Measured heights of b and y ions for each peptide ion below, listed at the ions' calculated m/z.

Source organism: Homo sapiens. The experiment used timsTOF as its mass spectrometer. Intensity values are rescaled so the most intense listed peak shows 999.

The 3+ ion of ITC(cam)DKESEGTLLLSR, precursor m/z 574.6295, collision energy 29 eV
262.151   641 y2, 375.235   704 y3, 488.277   683 y9²⁺
488.319   683 y4, 561.243   852 b10²⁺, 601.403   768 y5
702.451   421 y6, 759.472   999 y7, 804.898   757 y14²⁺
963.409   452 b8, 975.547   631 y9

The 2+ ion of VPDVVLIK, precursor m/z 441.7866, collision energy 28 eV
260.197   324 y2, 312.155   999 b3, 373.281   230 y3
411.224   628 b4, 472.349   500 y4, 510.292   736 b5
571.418   486 y5, 686.445   938 y6, 783.497   682 y7

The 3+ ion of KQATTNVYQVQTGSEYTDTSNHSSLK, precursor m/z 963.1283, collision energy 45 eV
257.161   611 b2, 494.738   531 y9²⁺, 517.767   777 b9²⁺
567.301   999 b10²⁺, 644.336   563 b6, 681.854   595 b12²⁺
691.315   571 y12²⁺, 743.405   571 b7, 763.342   880 y14²⁺
772.395   151 y7, 813.866   380 y15²⁺, 906.468   278 b8
988.469   539 y9, 991.458   389 y18²⁺, 1034.526   262 b9
1089.517   341 y10, 1133.595   309 b10, 1252.580   634 y11
1525.677   301 y14, 1626.724   452 y15